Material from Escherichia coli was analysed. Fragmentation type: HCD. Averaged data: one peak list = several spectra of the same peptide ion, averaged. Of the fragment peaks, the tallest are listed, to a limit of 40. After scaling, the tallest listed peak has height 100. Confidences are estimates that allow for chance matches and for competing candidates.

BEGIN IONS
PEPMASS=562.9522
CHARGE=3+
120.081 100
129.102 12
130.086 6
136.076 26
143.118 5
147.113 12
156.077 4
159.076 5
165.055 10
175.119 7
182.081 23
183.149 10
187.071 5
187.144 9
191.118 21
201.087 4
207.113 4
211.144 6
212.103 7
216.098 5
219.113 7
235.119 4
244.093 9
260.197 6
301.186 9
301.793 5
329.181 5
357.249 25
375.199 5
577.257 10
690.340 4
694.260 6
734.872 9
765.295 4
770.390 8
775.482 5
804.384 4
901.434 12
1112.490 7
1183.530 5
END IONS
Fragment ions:
m/z 147.113: y1 +K
m/z 260.197: y2 +L
m/z 357.249: y3 +P
m/z 775.482: y7
m/z 734.872: y12^2
m/z 770.390: y13^2 +A
m/z 219.113: b2 +FA
m/z 129.102: y1-H2O
m/z 130.086: y1-NH3
m/z 191.118: a2
m/z 159.076: internal AD-CO
m/z 183.149: internal PL-CO
m/z 187.071: internal AD
m/z 211.144: internal PL
m/z 235.119: internal HP
m/z 120.081: imm F
Ranked matches:
1) FADFC[Carbamidomethyl]RDPLAHPLK: good, 90%
Modifications: carbamidomethylation on C5
Theoretical neutral mass: 1685.8348 Da
Explained intensity: 56%
Taxon: Escherichia coli